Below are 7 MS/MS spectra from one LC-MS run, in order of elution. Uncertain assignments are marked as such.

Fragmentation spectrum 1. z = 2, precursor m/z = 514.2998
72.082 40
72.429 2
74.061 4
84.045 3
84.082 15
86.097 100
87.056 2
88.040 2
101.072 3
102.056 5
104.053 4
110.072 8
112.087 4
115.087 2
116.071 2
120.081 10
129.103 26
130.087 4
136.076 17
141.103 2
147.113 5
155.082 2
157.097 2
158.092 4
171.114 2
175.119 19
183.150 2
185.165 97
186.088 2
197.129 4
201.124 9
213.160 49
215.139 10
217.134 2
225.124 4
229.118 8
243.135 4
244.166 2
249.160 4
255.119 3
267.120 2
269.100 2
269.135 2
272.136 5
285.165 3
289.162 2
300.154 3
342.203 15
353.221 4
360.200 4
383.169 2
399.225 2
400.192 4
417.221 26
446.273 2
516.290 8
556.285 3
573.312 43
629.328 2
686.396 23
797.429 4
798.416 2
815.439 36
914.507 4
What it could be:
1. LVELGVGANR (0.99)
Fragment ions: 72.082 immonium V | 84.045 immonium E-H2O | 86.097 immonium L/I | 87.056 immonium N | 102.056 immonium E | 112.087 immonium R-NH3 | 129.103 int(GV-CO) | 157.097 int(GV) | 158.092 y1-NH3 | 171.114 int(LG) | 175.119 y1 | 185.165 a2 | 186.088 int(AN) | 201.124 int(VE-CO) | 213.160 b2 | 215.139 int(EL-CO) | 225.124 int(EL-H2O) | 229.118 int(VE) | 243.135 int(EL) | 272.136 y2-NH3 | 289.162 y2 | 300.154 int(ELG) | 342.203 b3 | 360.200 y3 | 399.225 int(VELG) | 400.192 y4-NH3 | 417.221 y4 | 516.290 y5 | 556.285 y6-NH3 | 573.312 y6 | 686.396 y7 | 797.429 y8-H2O | 798.416 y8-NH3 | 815.439 y8 | 914.507 y9

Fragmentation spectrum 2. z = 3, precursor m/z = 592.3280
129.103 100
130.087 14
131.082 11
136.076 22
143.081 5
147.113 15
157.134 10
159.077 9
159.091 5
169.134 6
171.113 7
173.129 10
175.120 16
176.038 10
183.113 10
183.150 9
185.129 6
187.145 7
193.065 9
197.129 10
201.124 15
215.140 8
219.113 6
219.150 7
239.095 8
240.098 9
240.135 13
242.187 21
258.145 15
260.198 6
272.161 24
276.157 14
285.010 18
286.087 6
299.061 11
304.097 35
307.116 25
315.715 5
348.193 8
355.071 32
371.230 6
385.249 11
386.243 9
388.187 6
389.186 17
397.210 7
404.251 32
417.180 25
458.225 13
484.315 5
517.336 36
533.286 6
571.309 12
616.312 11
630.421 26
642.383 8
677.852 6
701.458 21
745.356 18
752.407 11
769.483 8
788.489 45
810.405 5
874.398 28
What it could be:
1. [+27.9949]-M[+15.9949]QIKAEEISAIIKEK (0.90)
Fragment ions: 129.103 y1-H2O | 130.087 y1-NH3 | 131.082 int(SA-CO) | 147.113 y1 | 157.134 int(AI-CO) | 159.077 int(SA) | 173.129 int(IS-CO) | 176.038 b1 | 183.113 int(IS-H2O) | 185.129 int(AI) | 201.124 int(IS) | 240.098 b2-CH4SO | 242.187 int(IK) | 258.145 y2-H2O | 272.161 int(ISA) | 276.157 y2 | 286.087 b2-H2O | 304.097 b2 | 315.715 y5++ | 371.230 int(IKE) | 386.243 y3-H2O | 389.186 a3 | 404.251 y3 | 417.180 b3 | 458.225 int(KAEE) | 484.315 int(IIKE) | 517.336 y4 | 616.312 b5 | 630.421 y5 | 677.852 b12-NH3++ | 701.458 y6 | 745.356 b6 | 788.489 y7 | 810.405 b7-CH4SO | 874.398 b7

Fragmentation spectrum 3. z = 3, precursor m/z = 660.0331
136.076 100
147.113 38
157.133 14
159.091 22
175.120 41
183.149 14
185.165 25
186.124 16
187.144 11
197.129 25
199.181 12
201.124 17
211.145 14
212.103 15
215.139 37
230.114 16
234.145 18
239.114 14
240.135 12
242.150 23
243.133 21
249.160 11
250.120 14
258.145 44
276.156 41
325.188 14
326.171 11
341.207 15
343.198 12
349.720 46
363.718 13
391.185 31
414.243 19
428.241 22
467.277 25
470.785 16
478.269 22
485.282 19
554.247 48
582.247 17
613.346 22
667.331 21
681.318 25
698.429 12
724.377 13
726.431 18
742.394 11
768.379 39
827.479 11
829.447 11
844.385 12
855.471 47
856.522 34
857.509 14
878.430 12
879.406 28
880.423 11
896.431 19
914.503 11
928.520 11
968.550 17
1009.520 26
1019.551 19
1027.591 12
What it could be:
1. RAKEQIEILQTLYDEK at M+1 (0.99)
Fragment ions: 136.076 immonium Y | 147.113 y1 | 187.144 int(TL-CO) | 197.129 int(TL-H2O) | 212.103 int(QT-H2O) | 215.139 int(TL) | 230.114 int(QT) | 234.145 b4-H2O++ | 242.150 int(QI) | 243.133 int(IE) | 258.145 y2-H2O | 276.156 y2 | 325.188 int(LQT-H2O) | 343.198 int(LQT) | 363.718 b6++ | 391.185 y3 | 428.241 b7++ | 467.277 b4-H2O | 485.282 b4 | 554.247 y4 | 613.346 b5 | 667.331 y5 | 698.429 a6 | 726.431 b6 | 768.379 y6 | 827.479 a7 | 855.471 b7 | 878.430 y7-H2O | 879.406 y7-NH3 | 896.431 y7 | 968.550 b8 | 1009.520 y8

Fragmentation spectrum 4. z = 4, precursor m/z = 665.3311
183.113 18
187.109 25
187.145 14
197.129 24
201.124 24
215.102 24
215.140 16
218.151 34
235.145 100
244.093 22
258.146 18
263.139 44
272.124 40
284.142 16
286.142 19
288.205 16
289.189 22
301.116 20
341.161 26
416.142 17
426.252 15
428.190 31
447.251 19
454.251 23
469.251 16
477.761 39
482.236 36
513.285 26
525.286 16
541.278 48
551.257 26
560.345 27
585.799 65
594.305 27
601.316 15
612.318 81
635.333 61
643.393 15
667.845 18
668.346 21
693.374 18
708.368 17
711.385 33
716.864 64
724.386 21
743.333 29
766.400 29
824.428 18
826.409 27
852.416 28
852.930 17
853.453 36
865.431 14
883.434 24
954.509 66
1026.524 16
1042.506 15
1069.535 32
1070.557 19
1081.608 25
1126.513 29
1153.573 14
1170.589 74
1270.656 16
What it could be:
1. SPWGIAVDGAGDVYVTDTGNHRIEK at M+1 (0.99)
Fragment ions: 183.113 int(VT-H2O) | 187.109 int(VD-CO) | 201.124 int(VT) | 215.102 int(VD) | 235.145 int(VY-CO) | 244.093 int(DGA) | 258.146 y2-H2O | 263.139 int(VY) | 272.124 int(VDG) | 284.142 int(PW) | 286.142 int(AVD) | 301.116 int(DGAG) | 341.161 int(PWG) | 428.190 b4 | 469.251 y8-NH3++ | 477.761 y8++ | 513.285 a5 | 525.286 int(PWGIA) | 541.278 b5 | 585.799 y10++ | 594.305 b6-H2O | 612.318 b6 | 635.333 y11++ | 693.374 b7-H2O | 711.385 b7 | 716.864 y12++ | 766.400 y13++ | 826.409 b8 | 852.416 y15++ | 865.431 b9-H2O | 883.434 b9 | 954.509 y8 | 1069.535 y9 | 1126.513 b12 | 1153.573 y10-NH3 | 1170.589 y10

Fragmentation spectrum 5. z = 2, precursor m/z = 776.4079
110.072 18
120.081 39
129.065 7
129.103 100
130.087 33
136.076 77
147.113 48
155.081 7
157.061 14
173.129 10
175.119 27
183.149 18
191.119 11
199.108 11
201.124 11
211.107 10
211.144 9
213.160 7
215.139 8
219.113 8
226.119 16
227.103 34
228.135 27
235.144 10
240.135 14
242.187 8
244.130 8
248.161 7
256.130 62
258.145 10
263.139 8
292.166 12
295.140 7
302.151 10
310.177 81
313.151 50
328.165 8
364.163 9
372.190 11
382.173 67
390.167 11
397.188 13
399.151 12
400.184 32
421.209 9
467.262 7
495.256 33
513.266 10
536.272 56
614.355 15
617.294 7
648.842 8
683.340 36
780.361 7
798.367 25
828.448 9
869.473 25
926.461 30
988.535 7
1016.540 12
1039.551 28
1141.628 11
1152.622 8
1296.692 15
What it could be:
1. [+27.9949]-QVGSILKDFPEYK (0.90)
Fragment ions: 120.081 immonium F | 129.065 a1 | 129.103 y1-H2O | 130.087 y1-NH3 | 136.076 immonium Y | 147.113 y1 | 157.061 b1 | 173.129 int(SI-CO) | 199.108 int(PE-CO) | 201.124 int(SI) | 227.103 int(PE) | 228.135 a2 | 240.135 int(GSI-H2O) | 242.187 int(LK) | 244.130 int(KD) | 256.130 b2 | 258.145 int(GSI) | 292.166 y2-H2O | 295.140 b3-H2O | 310.177 y2 | 313.151 b3 | 372.190 a4 | 382.173 b4-H2O | 390.167 int(PEY) | 400.184 b4 | 421.209 y3-H2O | 495.256 b5-H2O | 513.266 b5 | 536.272 y4 | 648.842 y11++ | 683.340 y5 | 780.361 y6-H2O | 798.367 y6 | 869.473 b8 | 926.461 y7 | 1016.540 b9 | 1039.551 y8 | 1152.622 y9 | 1296.692 y11

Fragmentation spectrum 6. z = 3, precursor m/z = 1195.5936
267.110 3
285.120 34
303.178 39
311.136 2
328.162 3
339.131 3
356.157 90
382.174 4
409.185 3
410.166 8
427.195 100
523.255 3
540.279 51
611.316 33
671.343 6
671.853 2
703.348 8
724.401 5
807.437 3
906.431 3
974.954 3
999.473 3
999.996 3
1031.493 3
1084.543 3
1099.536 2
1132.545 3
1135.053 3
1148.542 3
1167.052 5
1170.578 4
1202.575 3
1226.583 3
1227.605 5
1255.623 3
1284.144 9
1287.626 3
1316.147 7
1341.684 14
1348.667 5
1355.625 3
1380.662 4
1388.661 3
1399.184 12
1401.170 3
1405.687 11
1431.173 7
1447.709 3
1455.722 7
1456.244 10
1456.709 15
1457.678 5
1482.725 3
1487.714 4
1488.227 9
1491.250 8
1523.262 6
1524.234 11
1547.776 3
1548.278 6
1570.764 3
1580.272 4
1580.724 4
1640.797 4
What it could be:
1. [+27.9949]-AANAALALTEGGLAAAEIHGYADTRPVM[+15.9949]ANTTDAGR (0.40)
2. something else (0.60)
Fragment ions: 267.110 b3-H2O | 285.120 b3 | 303.178 y3 | 328.162 a4 | 339.131 b4-NH3 | 356.157 b4 | 409.185 b5-H2O | 410.166 b5-NH3 | 427.195 b5 | 523.255 b6-NH3 | 540.279 b6 | 611.316 b7 | 703.348 y13++ | 724.401 b8 | 807.437 b9-H2O | 906.431 y17++ | 974.954 y18++ | 1031.493 y19++ | 1084.543 y11-CH4SO | 1132.545 b24-NH3++ | 1135.053 y22-CH4SO++ | 1148.542 y11 | 1167.052 y22++ | 1170.578 y23-CH4SO++ | 1202.575 y23++ | 1255.623 y25-CH4SO++ | 1284.144 y26-CH4SO++ | 1287.626 y25++ | 1316.147 y26++ | 1341.684 y13-CH4SO | 1348.667 y27-CH4SO++ | 1380.662 y27++ | 1388.661 y13-NH3 | 1399.184 y28-CH4SO++ | 1405.687 y13 | 1431.173 y28++ | 1455.722 y29-CH4SO++ | 1456.709 y14-CH4SO | 1487.714 y29++ | 1488.227 y29++ isotope

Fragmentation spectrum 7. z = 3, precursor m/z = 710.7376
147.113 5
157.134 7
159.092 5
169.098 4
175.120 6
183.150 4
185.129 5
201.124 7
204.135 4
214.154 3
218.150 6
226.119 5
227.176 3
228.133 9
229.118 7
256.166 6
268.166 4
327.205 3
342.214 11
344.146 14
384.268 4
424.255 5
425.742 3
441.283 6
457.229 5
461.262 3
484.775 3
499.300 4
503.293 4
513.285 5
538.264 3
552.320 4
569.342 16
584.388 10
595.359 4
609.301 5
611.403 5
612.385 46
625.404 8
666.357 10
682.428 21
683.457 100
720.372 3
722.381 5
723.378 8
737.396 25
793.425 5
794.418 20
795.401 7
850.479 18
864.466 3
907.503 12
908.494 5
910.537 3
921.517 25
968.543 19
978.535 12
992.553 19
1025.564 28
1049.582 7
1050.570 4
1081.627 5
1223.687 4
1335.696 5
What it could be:
1. [+57.0215]-KGVVQILDDLAALAYREAK (0.70)
2. something else (0.30)
Fragment ions: 147.113 y1 | 201.124 y2-NH3 | 218.150 y2 | 226.119 b2-NH3 | 256.166 int(GVV) | 327.205 int(VVQ) | 342.214 b3 | 344.146 int(LDD) | 424.255 b4-NH3 | 425.742 y7++ | 441.283 b4 | 457.229 int(ILDD) | 461.262 y8++ | 503.293 y4 | 513.285 b9++ | 552.320 b5-NH3 | 569.342 b5 | 666.357 y5 | 682.428 b6 | 720.372 y6-NH3 | 737.396 y6 | 850.479 y7 | 910.537 b8 | 921.517 y8 | 992.553 y9 | 1025.564 b9 | 1335.696 y12

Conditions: In terms of species, the sample is from Nitrospira moscoviensis. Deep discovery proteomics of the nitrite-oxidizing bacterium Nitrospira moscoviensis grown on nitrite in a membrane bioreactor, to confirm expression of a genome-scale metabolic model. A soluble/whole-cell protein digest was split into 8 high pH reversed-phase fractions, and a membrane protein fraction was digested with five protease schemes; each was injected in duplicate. Experimental condition: strain: M-1; genome: NZ_CP011801.1; material: cells; medium: NOB mineral salts medium with nitrite; setting: membrane bioreactor, steady state; extract: membrane protein fraction (DDM solubilised). The digest was prepared with trypsin. Acquisition instrument: Q Exactive.